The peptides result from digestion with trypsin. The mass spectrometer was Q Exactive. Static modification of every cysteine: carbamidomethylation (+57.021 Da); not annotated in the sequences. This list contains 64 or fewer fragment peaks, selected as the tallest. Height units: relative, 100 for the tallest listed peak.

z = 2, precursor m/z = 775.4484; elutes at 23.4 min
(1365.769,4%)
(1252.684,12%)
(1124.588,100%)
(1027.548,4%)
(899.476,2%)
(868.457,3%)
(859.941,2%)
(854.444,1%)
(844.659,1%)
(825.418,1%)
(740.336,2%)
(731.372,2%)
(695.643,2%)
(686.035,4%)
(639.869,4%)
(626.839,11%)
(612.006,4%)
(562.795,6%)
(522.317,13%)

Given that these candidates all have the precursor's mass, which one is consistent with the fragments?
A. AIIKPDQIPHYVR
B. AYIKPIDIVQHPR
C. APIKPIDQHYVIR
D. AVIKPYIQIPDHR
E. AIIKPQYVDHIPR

E
Matched fragment ions of the b and y series: 6 for A, 1 for B, 0 for C, 0 for D and 8 for E.

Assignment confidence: very high
Annotated peaks: 522.317: y4, 899.476: y7, 1124.588: y9, 562.795: y9^2, 1252.684: y10, 626.839: y10^2, 1365.769: y11, 639.869: b11^2, 740.336: PQYVDH internal